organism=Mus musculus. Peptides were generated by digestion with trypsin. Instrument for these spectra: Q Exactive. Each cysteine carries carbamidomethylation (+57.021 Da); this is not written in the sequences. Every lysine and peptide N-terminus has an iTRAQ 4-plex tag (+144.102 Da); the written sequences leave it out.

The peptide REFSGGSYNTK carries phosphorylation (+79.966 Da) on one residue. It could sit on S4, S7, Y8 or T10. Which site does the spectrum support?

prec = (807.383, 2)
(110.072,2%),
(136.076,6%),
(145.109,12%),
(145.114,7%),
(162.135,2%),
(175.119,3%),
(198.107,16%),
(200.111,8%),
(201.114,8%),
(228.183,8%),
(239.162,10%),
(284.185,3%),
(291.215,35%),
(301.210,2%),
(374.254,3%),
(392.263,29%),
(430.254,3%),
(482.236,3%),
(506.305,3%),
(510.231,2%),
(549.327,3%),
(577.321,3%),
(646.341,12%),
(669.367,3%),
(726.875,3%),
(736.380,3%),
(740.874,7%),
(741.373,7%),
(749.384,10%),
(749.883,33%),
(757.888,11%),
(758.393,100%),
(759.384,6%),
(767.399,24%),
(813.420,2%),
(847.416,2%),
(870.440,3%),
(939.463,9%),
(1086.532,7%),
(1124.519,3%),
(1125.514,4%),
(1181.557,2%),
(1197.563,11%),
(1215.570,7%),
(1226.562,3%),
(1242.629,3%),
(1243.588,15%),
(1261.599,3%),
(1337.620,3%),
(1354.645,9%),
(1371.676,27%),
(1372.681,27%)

A fit to y6 at 813.420 and y7 at 870.440 is obtained with S4 and not with S7. Evidence: y4 at 669.367, y6 at 813.420 and y7 at 870.440. Fits S4. Does not fit Y8. On the basis of y2 at 392.263, y3 at 506.305 and y7 at 870.440, the site that fits is S4, not T10. The location is S4: REFS(ph)GGSYNTK.

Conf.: 99%
Peak assignments: imm Y at 136.076, tag ion at 145.109, y1 at 291.215, b1 at 301.210, y2-H2O at 374.254, y2 at 392.263, b2 at 430.254, y3 at 506.305, a3 at 549.327, b3 at 577.321, b4-H3PO4 at 646.341, y4 at 669.367, precursor-H3PO4^2 at 758.393, y6 at 813.420, b7-H3PO4 at 847.416, y7 at 870.440, y8-H3PO4 at 939.463, y9-H3PO4 at 1086.532, b9-H3PO4 at 1124.519, b9-H3PO4+i at 1125.514, y10-H3PO4 at 1215.570